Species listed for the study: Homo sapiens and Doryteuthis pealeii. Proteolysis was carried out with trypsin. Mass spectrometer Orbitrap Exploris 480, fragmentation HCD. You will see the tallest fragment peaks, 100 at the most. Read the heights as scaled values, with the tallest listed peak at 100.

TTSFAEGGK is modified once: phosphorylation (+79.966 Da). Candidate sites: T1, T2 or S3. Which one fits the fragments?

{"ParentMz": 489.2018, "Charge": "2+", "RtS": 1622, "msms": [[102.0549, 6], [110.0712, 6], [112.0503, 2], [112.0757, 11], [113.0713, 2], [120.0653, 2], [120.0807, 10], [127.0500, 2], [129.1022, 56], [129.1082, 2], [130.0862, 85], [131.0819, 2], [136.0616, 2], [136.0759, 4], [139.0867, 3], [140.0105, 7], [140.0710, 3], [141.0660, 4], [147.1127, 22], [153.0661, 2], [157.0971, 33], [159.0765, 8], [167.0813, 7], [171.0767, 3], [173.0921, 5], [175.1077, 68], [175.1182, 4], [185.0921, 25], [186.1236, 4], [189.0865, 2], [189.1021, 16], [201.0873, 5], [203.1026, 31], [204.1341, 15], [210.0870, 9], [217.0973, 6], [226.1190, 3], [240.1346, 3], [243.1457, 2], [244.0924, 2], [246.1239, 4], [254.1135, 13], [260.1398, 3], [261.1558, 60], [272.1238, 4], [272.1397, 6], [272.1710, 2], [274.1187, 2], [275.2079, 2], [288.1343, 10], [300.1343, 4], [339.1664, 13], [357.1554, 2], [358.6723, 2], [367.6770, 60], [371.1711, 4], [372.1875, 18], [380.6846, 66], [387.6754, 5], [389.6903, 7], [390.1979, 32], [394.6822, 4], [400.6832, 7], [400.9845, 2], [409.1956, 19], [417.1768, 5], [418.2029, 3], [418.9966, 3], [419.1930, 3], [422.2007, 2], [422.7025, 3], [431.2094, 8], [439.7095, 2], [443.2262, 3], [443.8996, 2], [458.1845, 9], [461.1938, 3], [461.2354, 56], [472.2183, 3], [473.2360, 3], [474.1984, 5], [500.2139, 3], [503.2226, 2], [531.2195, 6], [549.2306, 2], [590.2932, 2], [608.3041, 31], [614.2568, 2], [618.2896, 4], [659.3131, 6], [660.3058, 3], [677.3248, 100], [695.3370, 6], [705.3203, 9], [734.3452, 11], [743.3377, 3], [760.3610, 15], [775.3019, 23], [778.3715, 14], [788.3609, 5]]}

Modification at S3 explains b(2) at 203.1026 and y(7) at 775.3019; modification at T2 does not. It is S3, and not T1, that fits b(2) at 203.1026 and y(7) at 775.3019. The modification is assigned to S3: TTS[Phospho]FAEGGK.

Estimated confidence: 99%
Peak assignments:
102.0549 → imm. E
120.0807 → imm. F
129.1022 → y(1)-H2O
130.0862 → y(1)-NH3
147.1127 → y(1)
173.0921 → internal AE-CO
175.1077 → a(2)
185.0921 → b(2)-H2O
186.1236 → y(2)-H2O
201.0873 → internal AE
203.1026 → b(2)
204.1341 → y(2)
243.1457 → y(3)-H2O
244.0924 → internal EGG
261.1558 → y(3)
272.1238 → b(3)-H3PO4
339.1664 → y(7)-H3PO4²⁺
372.1875 → y(4)-H2O
389.6903 → y(8)-H3PO4²⁺
390.1979 → y(4)
419.1930 → b(4)-H3PO4
443.2262 → y(5)-H2O
461.2354 → y(5)
590.2932 → y(6)-H2O
608.3041 → y(6)
677.3248 → y(7)-H3PO4
775.3019 → y(7)
778.3715 → y(8)-H3PO4